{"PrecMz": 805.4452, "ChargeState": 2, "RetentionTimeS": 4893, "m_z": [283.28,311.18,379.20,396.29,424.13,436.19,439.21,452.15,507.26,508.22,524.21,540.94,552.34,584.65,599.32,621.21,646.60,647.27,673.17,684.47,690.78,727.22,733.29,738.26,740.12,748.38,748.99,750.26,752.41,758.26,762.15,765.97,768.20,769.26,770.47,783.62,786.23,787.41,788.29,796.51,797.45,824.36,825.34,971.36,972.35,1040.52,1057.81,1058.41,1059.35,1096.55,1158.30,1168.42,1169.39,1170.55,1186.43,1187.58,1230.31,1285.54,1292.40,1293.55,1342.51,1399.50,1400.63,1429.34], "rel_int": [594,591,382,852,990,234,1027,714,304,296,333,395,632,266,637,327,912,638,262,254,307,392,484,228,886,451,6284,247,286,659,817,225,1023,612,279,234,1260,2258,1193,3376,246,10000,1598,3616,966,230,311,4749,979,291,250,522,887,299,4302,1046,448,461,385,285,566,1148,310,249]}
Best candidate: LPGGVQSFPQFSALR(+6.02) (near certain)
Modified residues: a heavy SILAC label on R15 | Monoisotopic mass: 1608.8720 Da | Explained intensity: 72% | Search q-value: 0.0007 | Source protein: E3 ubiquitin-protein ligase HUWE1 (Huwe1, Q7TMY8) | Position in protein: 1226-1240 | Protein's organism: Mus musculus | Precursor neutral mass: 1608.876 Da
Annotated peaks: b5 424.13, y4 452.15, a6 524.21, y5 599.32, b7-H2O 621.21, y6 727.22, y14++ 748.99, a8 758.26, b8-H2O 768.20, b8 786.23, prec-H2O++ 796.51, y7 824.36, y7 isotope 825.34, y8 971.36, y8 isotope 972.35, y9-H2O 1040.52, y9 1058.41, y9 isotope 1059.35, b11 1158.30, y10-H2O 1168.42, y10-NH3 1169.39, y10-NH3 isotope 1170.55, y10 1186.43, y10 isotope 1187.58, y11 1285.54, y12 1342.51, y13 1399.50, y13 isotope 1400.63

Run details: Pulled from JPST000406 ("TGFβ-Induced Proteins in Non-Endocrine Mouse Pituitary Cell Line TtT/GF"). Source organism: Mus musculus. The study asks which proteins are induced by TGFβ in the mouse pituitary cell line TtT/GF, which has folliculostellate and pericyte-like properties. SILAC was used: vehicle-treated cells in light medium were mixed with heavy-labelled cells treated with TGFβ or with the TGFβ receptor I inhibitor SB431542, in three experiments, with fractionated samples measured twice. Recorded for this sample: strain: TtT/GF; material: cultured cells; silac mix: vehicle (light) and SB431542 TGFβ receptor I inhibitor (heavy); fraction: fraction 23. Digest: trypsin. Measurements were performed with LTQ Orbitrap as the instrument. Low-resolution MS/MS; allow 0.5 m/z on fragment masses.